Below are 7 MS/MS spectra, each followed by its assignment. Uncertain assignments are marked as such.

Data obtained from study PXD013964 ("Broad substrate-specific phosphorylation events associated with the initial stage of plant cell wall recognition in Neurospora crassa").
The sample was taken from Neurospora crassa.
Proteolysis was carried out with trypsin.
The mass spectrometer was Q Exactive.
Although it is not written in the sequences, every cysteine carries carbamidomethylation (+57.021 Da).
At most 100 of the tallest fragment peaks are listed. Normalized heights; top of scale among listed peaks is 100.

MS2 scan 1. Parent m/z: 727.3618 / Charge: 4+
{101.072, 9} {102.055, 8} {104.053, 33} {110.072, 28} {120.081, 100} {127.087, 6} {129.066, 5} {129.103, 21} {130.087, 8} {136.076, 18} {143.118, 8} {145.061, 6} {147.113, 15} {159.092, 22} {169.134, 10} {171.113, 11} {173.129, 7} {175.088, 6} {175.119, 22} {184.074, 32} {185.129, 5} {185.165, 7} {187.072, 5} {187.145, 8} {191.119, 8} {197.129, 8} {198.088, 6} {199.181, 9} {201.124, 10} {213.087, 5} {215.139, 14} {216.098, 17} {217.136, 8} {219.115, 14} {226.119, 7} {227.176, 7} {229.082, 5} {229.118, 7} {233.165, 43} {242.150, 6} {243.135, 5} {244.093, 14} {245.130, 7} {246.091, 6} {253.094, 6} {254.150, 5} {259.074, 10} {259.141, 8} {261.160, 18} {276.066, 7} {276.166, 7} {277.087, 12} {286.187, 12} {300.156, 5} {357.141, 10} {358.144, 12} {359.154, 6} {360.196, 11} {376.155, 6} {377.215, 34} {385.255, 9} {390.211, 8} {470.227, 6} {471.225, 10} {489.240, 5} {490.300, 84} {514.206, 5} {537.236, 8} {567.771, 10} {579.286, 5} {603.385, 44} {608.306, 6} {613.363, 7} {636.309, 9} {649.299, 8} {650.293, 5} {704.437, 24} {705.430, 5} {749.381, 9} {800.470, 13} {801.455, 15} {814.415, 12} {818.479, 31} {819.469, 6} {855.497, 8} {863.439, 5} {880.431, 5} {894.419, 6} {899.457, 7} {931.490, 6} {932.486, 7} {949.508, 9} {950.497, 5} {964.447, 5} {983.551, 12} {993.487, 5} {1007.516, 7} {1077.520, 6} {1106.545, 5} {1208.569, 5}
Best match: FLEM(+15.99)VLMLTADHGPAVSGAMNTIITTR with an M+1 precursor
Assignment confidence: weak
Lower-ranked matches: FLEM(+15.99)VLMLTADHGPAVSGAMN(+0.98)TIITTR, very weak
Either deamidation, or the instrument picked a heavier isotope.
Measured neutral mass: 2905.418 Da (M+1 peak)
Fragment annotation for the first candidate: 175.119: y1, 276.166: y2, 377.215: y3, 490.300: y4, 603.385: y5, 704.437: y6, 818.479: y7, 949.508: y8, 261.160: b2, 537.236: b4, 636.309: b5, 749.381: b6, 880.431: b7, 1208.569: b23(2+), 259.141: y2-NH3, 800.470: y7-H2O, 801.455: y7-NH3, 931.490: y8-H2O, 932.486: y8-NH3, 233.165: a2, 101.072: int. GA-CO, 129.066: int. GA, 143.118: int. AV-CO, 145.061: int. SG, 171.113: int. AV, 187.072: int. AD, 187.145: int. LT-CO, 197.129: int. LT-H2O, 198.088: int. NT-H2O, 199.181: int. II-CO, 215.139: int. LT, 216.098: int. NT, 217.136: int. LM-CO, 226.119: int. GPA, 227.176: int. II, 243.135: int. LE, 245.130: int. LM, 246.091: int. MN, 253.094: int. DH, 259.074: int. EM(+15.99)-H2O, 277.087: int. EM(+15.99), 358.144: int. EM(+15.99)V-H2O, 360.196: int. M(+15.99)VL, 376.155: int. EM(+15.99)V, 489.240: int. LEM(+15.99)V, 102.055: imm. E, 104.053: imm. M, 110.072: imm. H, 120.081: imm. F

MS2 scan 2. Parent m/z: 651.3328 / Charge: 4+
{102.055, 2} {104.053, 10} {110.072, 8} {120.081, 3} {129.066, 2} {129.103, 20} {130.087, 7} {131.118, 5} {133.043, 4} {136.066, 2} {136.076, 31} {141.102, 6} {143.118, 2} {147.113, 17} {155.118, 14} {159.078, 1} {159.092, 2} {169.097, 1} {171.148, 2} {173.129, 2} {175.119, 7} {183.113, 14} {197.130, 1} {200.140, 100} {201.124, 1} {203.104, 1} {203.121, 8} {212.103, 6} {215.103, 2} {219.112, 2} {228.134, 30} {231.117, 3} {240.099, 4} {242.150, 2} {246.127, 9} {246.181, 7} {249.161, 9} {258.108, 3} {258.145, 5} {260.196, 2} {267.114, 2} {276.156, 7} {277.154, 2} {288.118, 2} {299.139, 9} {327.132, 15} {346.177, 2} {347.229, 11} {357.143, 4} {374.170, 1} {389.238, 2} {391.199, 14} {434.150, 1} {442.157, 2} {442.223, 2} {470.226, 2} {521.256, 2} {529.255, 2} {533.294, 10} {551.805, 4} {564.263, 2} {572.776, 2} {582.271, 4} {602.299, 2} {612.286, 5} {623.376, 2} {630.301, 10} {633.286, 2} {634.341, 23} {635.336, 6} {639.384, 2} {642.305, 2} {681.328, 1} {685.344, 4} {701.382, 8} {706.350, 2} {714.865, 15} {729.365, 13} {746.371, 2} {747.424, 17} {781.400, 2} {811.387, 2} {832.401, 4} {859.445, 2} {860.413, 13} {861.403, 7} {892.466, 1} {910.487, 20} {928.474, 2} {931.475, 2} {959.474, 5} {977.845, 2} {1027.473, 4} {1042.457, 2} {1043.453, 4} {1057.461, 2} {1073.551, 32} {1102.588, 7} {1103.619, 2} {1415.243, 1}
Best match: GRWETVMVVDPNDPTHQHLIEK with an M+1 precursor
Assignment confidence: very strong
Intensity explained: 23% | Measured neutral mass: 2601.302 Da (M+1 peak) | Stretches of unproven order: G1-E4, V9-D10, P11-D13, P14-H16, H18-L19
Fragment annotation: 147.113: y1, 276.156: y2, 389.238: y3, 639.384: y5, 1102.588: y9, 551.805: y9(2+), 714.865: y12(2+), 529.255: b4, 630.301: b5, 729.365: b6, 860.413: b7, 959.474: b8, 612.286: b16(3+), 129.103: y1-H2O, 130.087: y1-NH3, 258.145: y2-H2O, 706.350: y12-NH3(2+), 521.256: b9-NH3(2+), 102.055: imm. E, 104.053: imm. M, 110.072: imm. H, 159.092: imm. W

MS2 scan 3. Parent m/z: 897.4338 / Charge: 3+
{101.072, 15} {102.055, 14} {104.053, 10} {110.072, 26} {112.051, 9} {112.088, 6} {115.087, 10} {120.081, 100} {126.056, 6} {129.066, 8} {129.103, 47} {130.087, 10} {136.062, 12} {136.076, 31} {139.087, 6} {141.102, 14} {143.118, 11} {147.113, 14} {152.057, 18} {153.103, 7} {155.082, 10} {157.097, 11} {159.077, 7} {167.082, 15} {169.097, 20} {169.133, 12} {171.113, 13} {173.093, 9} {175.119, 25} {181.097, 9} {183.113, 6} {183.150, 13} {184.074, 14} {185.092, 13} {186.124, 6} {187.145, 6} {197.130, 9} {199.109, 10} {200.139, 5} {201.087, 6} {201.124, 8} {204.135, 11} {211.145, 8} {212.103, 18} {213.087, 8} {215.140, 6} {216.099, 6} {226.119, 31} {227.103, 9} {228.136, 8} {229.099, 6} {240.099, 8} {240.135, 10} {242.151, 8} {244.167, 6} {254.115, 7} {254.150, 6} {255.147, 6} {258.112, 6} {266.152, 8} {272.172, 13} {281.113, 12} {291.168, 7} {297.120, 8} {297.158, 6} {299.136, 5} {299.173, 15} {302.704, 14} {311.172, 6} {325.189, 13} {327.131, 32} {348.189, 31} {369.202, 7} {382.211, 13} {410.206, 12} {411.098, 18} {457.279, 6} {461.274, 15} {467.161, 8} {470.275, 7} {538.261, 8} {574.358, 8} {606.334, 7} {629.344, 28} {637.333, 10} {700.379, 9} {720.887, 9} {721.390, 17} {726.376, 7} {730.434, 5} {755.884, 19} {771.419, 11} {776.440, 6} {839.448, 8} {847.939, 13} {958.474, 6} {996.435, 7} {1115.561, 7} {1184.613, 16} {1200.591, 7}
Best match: EQGIQVALLEPNDPSDVT(+79.97)EIIGSGK with an M+1 precursor
Assignment confidence: weak
Lower-ranked matches: EQGIQVALLEPNDPS(+79.97)DVTEIIGSGK with an M+1 precursor, weak; EQGIQVALLEPN(+0.98)DPS(+79.97)DVTEIIGSGK, very weak
Measured neutral mass: 2689.280 Da (M+1 peak)
Fragment annotation for the first candidate: 147.113: y1, 204.135: y2, 291.168: y3, 348.189: y4, 461.274: y5, 574.358: y6, 258.112: b2, 726.376: b7, 129.103: y1-H2O, 130.087: y1-NH3, 186.124: y2-H2O, 1184.613: y12-H3PO4, 755.884: y15-H3PO4(2+), 240.099: b2-H2O, 297.120: b3-H2O, 410.206: b4-H2O, 538.261: b5-H2O, 637.333: b6-H2O, 102.055: a1, 101.072: imm. Q

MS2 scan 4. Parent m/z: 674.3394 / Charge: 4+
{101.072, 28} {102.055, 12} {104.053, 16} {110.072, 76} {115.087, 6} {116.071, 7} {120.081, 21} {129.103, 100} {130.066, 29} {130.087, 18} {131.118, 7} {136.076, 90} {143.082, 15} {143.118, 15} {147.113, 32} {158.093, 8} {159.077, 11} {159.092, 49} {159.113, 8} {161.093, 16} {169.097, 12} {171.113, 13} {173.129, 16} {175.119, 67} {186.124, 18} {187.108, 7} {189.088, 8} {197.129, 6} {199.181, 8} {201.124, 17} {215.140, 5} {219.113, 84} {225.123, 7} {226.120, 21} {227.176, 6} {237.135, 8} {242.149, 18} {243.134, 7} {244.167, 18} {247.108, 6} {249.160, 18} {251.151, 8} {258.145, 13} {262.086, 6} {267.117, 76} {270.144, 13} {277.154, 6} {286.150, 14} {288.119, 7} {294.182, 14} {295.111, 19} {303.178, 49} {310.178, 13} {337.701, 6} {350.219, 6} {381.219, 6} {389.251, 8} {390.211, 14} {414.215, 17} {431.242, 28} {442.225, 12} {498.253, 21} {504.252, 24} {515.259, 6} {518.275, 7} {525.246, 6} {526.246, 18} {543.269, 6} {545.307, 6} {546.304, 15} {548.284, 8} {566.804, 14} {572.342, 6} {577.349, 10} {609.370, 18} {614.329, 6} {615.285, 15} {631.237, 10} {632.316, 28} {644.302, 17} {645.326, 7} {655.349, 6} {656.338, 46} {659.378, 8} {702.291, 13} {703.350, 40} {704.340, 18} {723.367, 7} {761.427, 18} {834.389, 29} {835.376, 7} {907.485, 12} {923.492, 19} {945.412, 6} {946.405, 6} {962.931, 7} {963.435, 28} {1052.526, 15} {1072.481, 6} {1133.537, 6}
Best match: TSVSAESLKPVTDNSDNWSPPVHPK with an M+2 precursor
Assignment confidence: strong
Intensity explained: 23% | Measured neutral mass: 2693.328 Da (M+2 peak) | Stretches of unproven order: T1-S2, V3-N14, S15-W18, P21-V22
Fragment annotation: 147.113: y1, 244.167: y2, 381.219: y3, 577.349: y5, 337.701: y6(2+), 761.427: y7, 632.316: y11(2+), 189.088: b2, 129.103: y1-H2O, 130.087: y1-NH3, 270.144: b3-H2O, 161.093: a2, 102.055: imm. E, 110.072: imm. H, 159.092: imm. W

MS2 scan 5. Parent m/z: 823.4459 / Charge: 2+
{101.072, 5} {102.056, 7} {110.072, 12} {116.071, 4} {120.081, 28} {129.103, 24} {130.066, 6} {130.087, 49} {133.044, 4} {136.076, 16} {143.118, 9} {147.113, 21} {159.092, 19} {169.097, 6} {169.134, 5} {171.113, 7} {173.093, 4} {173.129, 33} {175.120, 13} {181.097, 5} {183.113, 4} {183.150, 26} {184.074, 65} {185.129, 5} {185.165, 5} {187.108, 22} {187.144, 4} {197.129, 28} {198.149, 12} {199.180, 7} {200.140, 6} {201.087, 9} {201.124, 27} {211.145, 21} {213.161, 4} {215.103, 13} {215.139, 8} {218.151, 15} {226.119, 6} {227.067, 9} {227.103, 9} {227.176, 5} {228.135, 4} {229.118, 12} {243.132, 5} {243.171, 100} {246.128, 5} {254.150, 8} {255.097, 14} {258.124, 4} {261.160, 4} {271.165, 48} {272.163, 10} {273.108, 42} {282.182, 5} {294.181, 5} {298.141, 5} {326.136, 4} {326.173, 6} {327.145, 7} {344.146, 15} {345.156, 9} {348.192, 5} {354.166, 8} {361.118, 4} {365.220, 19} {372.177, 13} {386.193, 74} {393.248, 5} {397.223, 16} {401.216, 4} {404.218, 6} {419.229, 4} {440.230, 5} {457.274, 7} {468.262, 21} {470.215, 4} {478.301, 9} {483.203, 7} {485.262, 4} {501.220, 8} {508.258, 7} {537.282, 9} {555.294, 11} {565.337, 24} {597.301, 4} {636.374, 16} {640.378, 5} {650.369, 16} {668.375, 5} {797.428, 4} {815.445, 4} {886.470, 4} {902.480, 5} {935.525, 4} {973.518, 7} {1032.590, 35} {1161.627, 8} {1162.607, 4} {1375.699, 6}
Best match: unassigned
Measured neutral mass: 1644.877 Da

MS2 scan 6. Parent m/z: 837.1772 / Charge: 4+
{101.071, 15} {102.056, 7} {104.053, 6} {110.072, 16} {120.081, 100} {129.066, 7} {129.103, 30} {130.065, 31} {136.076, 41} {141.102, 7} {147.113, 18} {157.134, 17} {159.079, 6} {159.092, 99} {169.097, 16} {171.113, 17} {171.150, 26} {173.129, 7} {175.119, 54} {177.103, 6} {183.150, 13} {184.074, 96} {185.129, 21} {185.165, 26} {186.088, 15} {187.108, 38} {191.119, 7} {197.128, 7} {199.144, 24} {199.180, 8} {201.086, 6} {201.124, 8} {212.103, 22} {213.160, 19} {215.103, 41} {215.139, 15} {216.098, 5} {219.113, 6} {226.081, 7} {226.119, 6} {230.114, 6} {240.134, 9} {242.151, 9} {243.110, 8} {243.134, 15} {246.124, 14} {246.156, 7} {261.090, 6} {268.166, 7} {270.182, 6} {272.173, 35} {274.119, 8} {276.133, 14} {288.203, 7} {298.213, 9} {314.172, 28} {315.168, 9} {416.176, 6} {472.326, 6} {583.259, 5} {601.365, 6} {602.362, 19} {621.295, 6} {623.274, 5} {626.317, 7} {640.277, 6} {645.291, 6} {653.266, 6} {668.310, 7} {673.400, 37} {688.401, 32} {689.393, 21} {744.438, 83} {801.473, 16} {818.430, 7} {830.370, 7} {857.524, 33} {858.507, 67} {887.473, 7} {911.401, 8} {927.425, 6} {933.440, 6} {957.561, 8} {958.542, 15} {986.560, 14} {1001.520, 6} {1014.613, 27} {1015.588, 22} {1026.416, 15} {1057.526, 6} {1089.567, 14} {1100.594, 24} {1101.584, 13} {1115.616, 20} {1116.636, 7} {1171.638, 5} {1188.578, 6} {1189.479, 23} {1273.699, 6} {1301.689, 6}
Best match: DVVMEANALAPNWGQSIFQTANEIAANTVLR with an M+2 precursor
Assignment confidence: moderate
Lower-ranked matches: DVVMEANALAPN(+0.98)WGQSIFQTANEIAANTVLR with an M+1 precursor, very weak
Either deamidation, or the instrument picked a heavier isotope.
Measured neutral mass: 3344.680 Da (M+2 peak)
Fragment annotation for the first candidate: 175.119: y1, 288.203: y2, 602.362: y5, 673.400: y6, 744.438: y7, 857.524: y8, 986.560: y9, 1100.594: y10, 1171.638: y11, 215.103: b2, 314.172: b3, 645.291: b6, 830.370: b8, 187.108: a2, 315.168: int. NTV, 416.176: int. TANE, 583.259: int. PNWGQ, 101.071: imm. Q, 102.056: imm. E, 104.053: imm. M, 120.081: imm. F, 159.092: imm. W

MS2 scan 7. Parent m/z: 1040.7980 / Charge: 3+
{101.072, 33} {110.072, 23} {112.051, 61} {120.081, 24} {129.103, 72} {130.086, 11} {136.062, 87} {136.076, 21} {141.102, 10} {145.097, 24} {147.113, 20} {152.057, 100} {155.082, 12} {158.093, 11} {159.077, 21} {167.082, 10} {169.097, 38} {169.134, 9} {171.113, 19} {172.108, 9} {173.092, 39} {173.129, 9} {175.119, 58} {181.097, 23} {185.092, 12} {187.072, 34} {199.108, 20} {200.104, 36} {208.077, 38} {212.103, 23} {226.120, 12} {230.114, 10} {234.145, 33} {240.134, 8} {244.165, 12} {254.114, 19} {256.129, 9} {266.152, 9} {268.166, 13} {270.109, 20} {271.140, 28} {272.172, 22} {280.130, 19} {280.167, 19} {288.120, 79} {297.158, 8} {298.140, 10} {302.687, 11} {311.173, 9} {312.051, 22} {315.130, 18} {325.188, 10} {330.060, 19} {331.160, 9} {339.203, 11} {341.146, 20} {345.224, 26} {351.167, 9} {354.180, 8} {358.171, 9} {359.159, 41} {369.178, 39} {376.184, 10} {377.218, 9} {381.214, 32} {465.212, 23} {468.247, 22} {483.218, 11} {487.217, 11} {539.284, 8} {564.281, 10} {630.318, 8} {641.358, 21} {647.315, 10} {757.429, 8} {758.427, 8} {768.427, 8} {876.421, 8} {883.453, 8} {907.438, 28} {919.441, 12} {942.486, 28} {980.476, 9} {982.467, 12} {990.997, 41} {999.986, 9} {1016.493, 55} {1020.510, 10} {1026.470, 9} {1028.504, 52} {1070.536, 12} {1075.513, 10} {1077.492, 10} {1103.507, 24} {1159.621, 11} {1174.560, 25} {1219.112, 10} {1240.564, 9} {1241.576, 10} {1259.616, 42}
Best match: TADAQPTVT(+79.97)PPLS(+79.97)PGHVDASPPAANNNYR with an M+2 precursor
Assignment confidence: moderate
Lower-ranked matches: TADAQPT(+79.97)VTPPLS(+79.97)PGHVDASPPAANNNYR with an M+2 precursor, very weak
Same sequence; the site is what is uncertain.
Measured neutral mass: 3119.372 Da (M+2 peak)
Fragment annotation for the first candidate: 175.119: y1, 376.184: y6(2+), 919.441: y8, 1016.493: y9, 1174.560: y11, 1077.492: y20(2+), 173.092: b2, 288.120: b3, 359.159: b4, 487.217: b5, 158.093: y1-NH3, 1028.504: y20-H3PO4(2+), 155.082: b2-H2O, 270.109: b3-H2O, 341.146: b4-H2O, 145.097: a2, 331.160: a4, 240.134: int. PAA, 256.129: int. ASP, 266.152: int. PPA, 297.158: int. AQP, 315.130: int. DAQ, 354.180: int. PAAN, 101.072: imm. Q, 110.072: imm. H, 136.076: imm. Y